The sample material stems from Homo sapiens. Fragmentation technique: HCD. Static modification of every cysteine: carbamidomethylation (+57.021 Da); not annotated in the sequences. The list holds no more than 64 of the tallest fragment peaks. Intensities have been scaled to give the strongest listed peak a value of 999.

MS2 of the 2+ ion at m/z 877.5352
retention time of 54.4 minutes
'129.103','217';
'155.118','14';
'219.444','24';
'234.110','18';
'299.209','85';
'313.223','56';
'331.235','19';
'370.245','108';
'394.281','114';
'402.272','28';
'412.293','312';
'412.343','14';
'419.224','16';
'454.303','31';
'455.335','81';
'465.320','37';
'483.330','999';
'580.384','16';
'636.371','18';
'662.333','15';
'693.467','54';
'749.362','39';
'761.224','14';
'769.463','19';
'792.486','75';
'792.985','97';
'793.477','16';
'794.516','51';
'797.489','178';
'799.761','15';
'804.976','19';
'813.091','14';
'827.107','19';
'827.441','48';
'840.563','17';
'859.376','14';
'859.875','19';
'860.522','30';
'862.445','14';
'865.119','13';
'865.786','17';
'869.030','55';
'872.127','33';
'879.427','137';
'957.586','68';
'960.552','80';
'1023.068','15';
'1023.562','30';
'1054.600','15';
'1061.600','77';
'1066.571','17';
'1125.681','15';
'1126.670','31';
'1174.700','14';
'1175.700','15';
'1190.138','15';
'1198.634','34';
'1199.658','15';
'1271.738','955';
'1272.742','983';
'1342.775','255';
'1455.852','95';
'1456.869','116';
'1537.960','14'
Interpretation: [Acetyl]-KKLAPITYPQGLALAK
How sure: 70%
Also possible: K[Acetyl]KLAPITYPQGLALAK [30%]
Source protein: Ras-related C3 botulinum toxin substrate 2 (RAC2, P15153)
Position in protein: 132-147
Species: Homo sapiens
Peak labels (top candidate): 129.103 (y1-H2O), 299.209 (b2), 313.223 (y3-H2O), 331.235 (y3), 394.281 (b3-H2O), 402.272 (y4), 412.293 (b3), 455.335 (a4), 465.320 (b4-H2O), 483.330 (b4), 580.384 (b5), 636.371 (y12^2+), 693.467 (b6), 792.486 (y15^2+), 792.985 (y15^2+ 13C), 794.516 (b7), 797.489 (y8), 957.586 (b8), 960.552 (y9), 1061.600 (y10), 1271.738 (y12), 1272.742 (y12 13C), 1342.775 (y13), 1455.852 (y14)